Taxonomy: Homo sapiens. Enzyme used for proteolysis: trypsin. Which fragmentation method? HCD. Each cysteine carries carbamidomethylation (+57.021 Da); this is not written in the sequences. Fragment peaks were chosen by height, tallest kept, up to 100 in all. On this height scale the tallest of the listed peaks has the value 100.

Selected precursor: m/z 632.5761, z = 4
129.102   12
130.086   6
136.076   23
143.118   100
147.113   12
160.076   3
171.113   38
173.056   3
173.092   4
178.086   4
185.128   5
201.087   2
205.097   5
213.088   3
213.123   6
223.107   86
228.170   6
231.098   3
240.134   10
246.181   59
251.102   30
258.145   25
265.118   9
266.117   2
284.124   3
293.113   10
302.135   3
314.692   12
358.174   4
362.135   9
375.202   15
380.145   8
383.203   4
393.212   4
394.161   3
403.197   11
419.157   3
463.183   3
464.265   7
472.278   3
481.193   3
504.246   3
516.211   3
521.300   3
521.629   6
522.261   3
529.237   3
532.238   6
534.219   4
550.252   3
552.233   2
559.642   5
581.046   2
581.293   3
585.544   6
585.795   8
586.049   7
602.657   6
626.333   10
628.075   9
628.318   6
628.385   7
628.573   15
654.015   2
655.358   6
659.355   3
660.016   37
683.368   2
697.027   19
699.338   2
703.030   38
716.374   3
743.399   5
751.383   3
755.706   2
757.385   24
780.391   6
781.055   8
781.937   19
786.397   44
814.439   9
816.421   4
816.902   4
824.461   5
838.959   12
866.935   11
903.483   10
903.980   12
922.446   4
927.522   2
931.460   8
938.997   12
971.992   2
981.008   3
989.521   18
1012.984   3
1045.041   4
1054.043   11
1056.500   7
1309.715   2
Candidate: GLSYETAENPRPVGQ(deam)LADRPEVK (0.99)
Modifications: deamidation on Q15
Formula: C109H175N31O38
Theoretical neutral mass: 2526.2714 Da
Organism: Homo sapiens
Peak identities: 129.102 = y1-H2O; 130.086 = y1-NH3; 136.076 = imm(Y); 143.118 = a2; 147.113 = y1; 171.113 = b2; 173.092 = internal TA; 185.128 = internal LA; 201.087 = internal AE; 213.088 = internal ET-H2O; 223.107 = internal SY-CO; 228.170 = y2-H2O; 231.098 = internal ET; 240.134 = b3-H2O; 246.181 = y2; 251.102 = internal SY; 258.145 = b3; 265.118 = internal YE-CO; 284.124 = internal ETA-H2O; 293.113 = internal YE; 302.135 = internal ETA; 314.692 = y5^2; 362.135 = internal SYE-H2O; 380.145 = internal SYE; 383.203 = internal RPE; 394.161 = internal YET; 403.197 = b4-H2O; 464.265 = y8^2; 472.278 = y4; 481.193 = internal SYET; 521.629 = y14^3; 532.238 = b5-H2O; 550.252 = b5; 559.642 = y15^3; 602.657 = y16^3; 626.333 = y17^3; 628.075 = precursor-H2O^4; 628.318 = precursor-NH3^4; 628.385 = y5; 628.573 = precursor-NH3^4+i; 655.358 = y12^2; 660.016 = y18^3; 699.338 = b13-NH3^2; 703.030 = y19^3; 743.399 = y6; 757.385 = y20^3; 781.937 = y14^2; 786.397 = y21^3; 814.439 = y7; 838.959 = y15^2; 903.483 = y16^2; 903.980 = y16^2+i; 927.522 = y8; 938.997 = y17^2; 981.008 = y18-NH3^2; 989.521 = y18^2; 1045.041 = y19-H2O^2; 1054.043 = y19^2; 1309.715 = y12